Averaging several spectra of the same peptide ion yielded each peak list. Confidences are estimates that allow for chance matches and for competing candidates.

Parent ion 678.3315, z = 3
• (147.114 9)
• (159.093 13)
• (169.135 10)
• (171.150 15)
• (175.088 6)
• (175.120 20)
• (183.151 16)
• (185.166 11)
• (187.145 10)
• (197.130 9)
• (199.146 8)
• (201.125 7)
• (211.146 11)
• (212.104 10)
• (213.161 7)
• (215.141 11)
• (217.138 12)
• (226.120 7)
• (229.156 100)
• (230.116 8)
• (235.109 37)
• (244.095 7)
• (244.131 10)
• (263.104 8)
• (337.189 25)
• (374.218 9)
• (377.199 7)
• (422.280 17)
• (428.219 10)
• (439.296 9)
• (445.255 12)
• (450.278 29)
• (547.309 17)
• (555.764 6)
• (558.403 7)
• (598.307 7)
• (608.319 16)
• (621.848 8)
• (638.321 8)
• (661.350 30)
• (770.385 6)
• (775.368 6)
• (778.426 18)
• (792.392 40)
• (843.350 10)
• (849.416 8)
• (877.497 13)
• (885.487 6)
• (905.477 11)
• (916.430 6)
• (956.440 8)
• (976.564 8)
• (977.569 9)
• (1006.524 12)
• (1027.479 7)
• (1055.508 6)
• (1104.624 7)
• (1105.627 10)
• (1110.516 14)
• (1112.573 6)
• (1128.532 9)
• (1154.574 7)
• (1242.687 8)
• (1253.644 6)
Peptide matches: {"VVGDHMGM[+15.9949]LATIMNGLAMR": 0.55, "VVGDHM[+15.9949]GMLATIMNGLAMR": 0.45}
Marked peaks (first sequence):
171.150 a2+
175.120 y1+
199.146 b2+
377.199 y3+
547.309 y5+
555.764 b11-H2O++
661.350 y6+
775.368 y7-NH3+
792.392 y7+
843.350 b8+
905.477 y8+
956.440 b9+
1006.524 y9+
1027.479 b10+
1110.516 b11-H2O+
1128.532 b11+

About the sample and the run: Species: Escherichia coli. Acquired with HCD fragmentation.